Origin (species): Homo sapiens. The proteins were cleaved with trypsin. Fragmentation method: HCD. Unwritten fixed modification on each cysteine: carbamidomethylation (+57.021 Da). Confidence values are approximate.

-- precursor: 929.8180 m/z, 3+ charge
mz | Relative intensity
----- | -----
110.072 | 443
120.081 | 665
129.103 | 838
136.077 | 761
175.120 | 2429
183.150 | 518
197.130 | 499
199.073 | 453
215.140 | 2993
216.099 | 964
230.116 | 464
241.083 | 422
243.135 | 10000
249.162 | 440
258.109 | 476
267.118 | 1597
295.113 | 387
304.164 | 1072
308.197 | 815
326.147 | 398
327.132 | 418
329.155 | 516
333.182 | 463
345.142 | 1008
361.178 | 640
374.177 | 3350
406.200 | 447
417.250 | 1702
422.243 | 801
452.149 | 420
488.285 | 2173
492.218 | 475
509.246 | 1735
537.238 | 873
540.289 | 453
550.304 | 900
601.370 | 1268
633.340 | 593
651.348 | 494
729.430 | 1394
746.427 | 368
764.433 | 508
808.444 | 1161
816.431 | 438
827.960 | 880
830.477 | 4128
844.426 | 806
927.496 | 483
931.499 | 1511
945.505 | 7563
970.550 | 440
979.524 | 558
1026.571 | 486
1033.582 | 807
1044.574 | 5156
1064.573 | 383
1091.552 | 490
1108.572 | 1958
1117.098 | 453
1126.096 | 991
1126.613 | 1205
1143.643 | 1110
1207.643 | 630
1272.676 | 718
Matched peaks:
* 243.135 = b2+
* 945.505 = y8+
* 1044.574 = y9+
* 830.477 = y7+
* 374.177 = b3+
* 215.140 = a2+
* 175.120 = y1+
* 488.285 = y4+
* 509.246 = a4+
* 417.250 = y3+
* 267.118 = int. MY-CO
* 729.430 = y6+
* 601.370 = y5+
* 1126.613 = y10-NH3+
* 1143.643 = y10+
* 304.164 = y2+
* 345.142 = int. SQE
* 1126.096 = y20++
* 216.099 = int. SQ
* 550.304 = int. PPLNQ
* 537.238 = b4+
* 308.197 = int. PPL
* 844.426 = b7+
* 422.243 = int. PPLN
* 136.077 = imm Y
* 1272.676 = y11+
* 1207.643 = y21++
* 651.348 = int. PPLNQT
* 1026.571 = y9-H2O+
* 927.496 = y8-H2O+
* 258.109 = int. QE
* 230.116 = int. QT
* 1117.098 = y20-H2O++
* 816.431 = a7+
* 327.132 = int. SQE-H2O
* 295.113 = int. MY
ID: LEMYPPLNQTLSQEVVN[Deamidated]TQLALER (high)
Mods: deamidation on N17; Calculated mass: 2786.4160 Da; Intensity explained: 78%; Cleavages seen: 15 of 23; Source protein: Centrosomal protein of 76 kDa (CEP76, Q8TAP6); Location: 250-273; Order not shown by the fragments: L1-E2, P5-L7, N8-Q13